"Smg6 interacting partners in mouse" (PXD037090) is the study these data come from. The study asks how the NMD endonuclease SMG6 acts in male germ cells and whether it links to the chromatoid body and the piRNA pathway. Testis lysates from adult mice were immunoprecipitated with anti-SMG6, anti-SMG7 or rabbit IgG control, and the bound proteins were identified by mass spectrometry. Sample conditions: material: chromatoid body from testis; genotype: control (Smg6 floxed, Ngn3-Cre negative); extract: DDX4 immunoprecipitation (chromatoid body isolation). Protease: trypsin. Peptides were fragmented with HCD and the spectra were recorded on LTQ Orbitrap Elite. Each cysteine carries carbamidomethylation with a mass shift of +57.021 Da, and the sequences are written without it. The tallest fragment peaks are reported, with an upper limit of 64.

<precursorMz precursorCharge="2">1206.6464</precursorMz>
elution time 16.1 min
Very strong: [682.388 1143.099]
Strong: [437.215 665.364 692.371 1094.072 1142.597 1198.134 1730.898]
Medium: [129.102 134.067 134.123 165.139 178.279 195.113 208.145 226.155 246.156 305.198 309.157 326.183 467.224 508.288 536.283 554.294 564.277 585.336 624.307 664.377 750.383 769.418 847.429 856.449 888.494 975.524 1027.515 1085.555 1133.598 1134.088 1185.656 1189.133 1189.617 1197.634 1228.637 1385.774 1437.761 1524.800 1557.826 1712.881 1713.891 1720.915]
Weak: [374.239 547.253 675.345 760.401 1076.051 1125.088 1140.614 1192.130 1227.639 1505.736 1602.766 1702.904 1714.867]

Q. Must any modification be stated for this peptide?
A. None.

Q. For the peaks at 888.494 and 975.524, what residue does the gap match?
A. A gap of 87.030 fits serine (S), residue mass 87.032.

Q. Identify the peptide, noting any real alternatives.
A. KPPPTGNPVSPLSLGNSSPPNQVK
How sure: 0.99

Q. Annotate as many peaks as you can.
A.
y1-H2O 129.102
internal-PP 195.113
b2-H2O 208.145
b2 226.155
b3-H2O 305.198
internal-PPN 309.157
y3 374.239
internal-PPNQ 437.215
internal-PPTGN 467.224
internal-PPNQV 536.283
internal-PPPTGN 564.277
y5 585.336
a7 664.377
y6-NH3 665.364
b7-NH3 675.345
y6 682.388
b7 692.371
y7 769.418
y8 856.449
b9 888.494
b10 975.524
y10 1027.515
y22-NH3++ 1085.555
y22++ 1094.072
b23-NH3++ 1125.088
b23++ 1133.598
y23-NH3++ 1134.088
y23++ 1142.597
y23++ 13C 1143.099
b12 1185.656
p-H2O++ 1197.634
p-NH3++ 1198.134
y12 1227.639
y12 13C 1228.637
b14 1385.774
y14 1437.761
y15 1524.800
y17-H2O 1702.904
b18-H2O 1712.881
b18-NH3 1713.891
y17 1720.915
b18 1730.898

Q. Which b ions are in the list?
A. b2, b7, b9, b10, b12, b14, b18 and b23.

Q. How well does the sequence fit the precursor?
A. Compared with the calculated m/z (1206.6477), the error amounts to -1.1 ppm.

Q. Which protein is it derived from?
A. Tudor domain-containing protein 1 (Tdrd1, Q99MV1), residues 97 to 120.